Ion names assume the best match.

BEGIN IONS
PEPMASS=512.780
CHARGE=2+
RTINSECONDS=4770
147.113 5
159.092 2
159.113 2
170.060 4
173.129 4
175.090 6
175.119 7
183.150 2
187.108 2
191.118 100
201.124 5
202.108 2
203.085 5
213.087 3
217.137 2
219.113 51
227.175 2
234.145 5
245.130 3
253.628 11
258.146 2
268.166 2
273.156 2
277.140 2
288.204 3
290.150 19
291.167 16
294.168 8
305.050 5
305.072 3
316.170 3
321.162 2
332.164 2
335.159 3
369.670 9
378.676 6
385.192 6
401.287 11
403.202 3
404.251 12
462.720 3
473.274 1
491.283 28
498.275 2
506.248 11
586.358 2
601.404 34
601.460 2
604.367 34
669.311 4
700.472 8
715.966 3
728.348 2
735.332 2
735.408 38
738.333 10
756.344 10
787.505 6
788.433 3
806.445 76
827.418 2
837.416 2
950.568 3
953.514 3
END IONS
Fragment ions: 147.113 -> y1, 173.129 -> LS-28 internal, 175.090 -> AM-28 internal, 191.118 -> a2, 201.124 -> LS internal, 203.085 -> AM internal, 217.137 -> ML-28 internal, 219.113 -> b2, 234.145 -> y2, 245.130 -> ML internal, 258.146 -> SLG internal, 273.156 -> y3-18, 290.150 -> b3, 291.167 -> y3, 316.170 -> AML internal, 332.164 -> MLS internal, 403.202 -> AMLS internal, 404.251 -> y4, 473.274 -> y5-18, 491.283 -> y5, 586.358 -> y6-18, 604.367 -> y6, 735.408 -> y7, 788.433 -> y8-18, 806.445 -> y8, 953.514 -> y9
First choice: AFAMLSLGSK
Match confidence: high, 99%
Intensity explained: 68% | Bonds covered: 9 of 9 | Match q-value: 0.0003 | Precursor neutral mass: 1023.545 Da | Cleavage: one end was not made by the enzyme

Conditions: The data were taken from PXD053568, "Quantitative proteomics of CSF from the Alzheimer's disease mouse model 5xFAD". Material from Mus musculus was analysed. The study tests how amyloid pathology in the 5xFAD Alzheimer's disease mouse model changes the cerebrospinal fluid proteome, using an improved CSF collection method. CSF from 7-month-old 5xFAD mice and wild-type littermates (n = 5 each) was analysed by label-free LC-MS/MS with both data-dependent and data-independent acquisition. Recorded for this sample: material: cerebrospinal fluid. Proteolysis was carried out with trypsin. Which instrument and fragmentation? Q Exactive HF and HCD.